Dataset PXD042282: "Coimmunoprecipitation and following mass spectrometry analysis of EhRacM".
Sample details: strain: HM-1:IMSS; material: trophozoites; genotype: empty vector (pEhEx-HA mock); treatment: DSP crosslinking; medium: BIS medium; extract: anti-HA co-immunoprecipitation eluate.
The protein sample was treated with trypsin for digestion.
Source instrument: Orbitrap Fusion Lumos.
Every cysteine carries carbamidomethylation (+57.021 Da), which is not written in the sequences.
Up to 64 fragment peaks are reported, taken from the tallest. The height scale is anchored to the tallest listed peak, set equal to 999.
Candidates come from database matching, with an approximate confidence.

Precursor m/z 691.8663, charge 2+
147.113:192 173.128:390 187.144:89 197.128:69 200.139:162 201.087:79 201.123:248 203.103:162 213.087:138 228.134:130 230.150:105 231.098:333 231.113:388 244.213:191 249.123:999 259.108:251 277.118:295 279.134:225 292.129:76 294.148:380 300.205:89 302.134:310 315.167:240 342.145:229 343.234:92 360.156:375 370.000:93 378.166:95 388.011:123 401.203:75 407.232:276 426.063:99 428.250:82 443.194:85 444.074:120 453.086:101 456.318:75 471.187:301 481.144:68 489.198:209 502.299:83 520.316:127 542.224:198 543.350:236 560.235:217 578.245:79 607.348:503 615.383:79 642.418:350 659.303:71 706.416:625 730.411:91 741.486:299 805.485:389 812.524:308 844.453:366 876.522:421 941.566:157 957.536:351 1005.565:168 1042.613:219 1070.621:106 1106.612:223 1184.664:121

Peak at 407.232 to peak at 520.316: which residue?
Gap of 113.084 observed, consistent with residue mass 113.084 for leucine or isoleucine (L/I).

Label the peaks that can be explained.
147.113: y1 | 173.128: SL-CO internal | 201.087: EA internal | 201.123: SL internal | 203.103: TE-CO internal | 213.087: TE-H2O internal | 230.150: y2-CH4SO | 231.098: TE internal | 249.123: a2 | 259.108: b2-H2O | 277.118: b2 | 294.148: y2 | 302.134: TEA internal | 343.234: y3-CH4SO | 360.156: b3-H2O | 378.166: b3 | 401.203: TEAV internal | 407.232: y3 | 456.318: y4-CH4SO | 489.198: b4-H2O | 520.316: y4 | 543.350: y5-CH4SO | 560.235: b5-H2O | 578.245: b5 | 607.348: y5 | 642.418: y6-CH4SO | 659.303: b6-H2O | 706.416: y6 | 741.486: y7-CH4SO | 805.485: y7 | 812.524: y8-CH4SO | 876.522: y8 | 941.566: y9-CH4SO | 1005.565: y9 | 1042.613: y10-CH4SO | 1106.612: y10

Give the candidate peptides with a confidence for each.
EFTEAVVSLLM[Oxidation]K
Certainty: 99%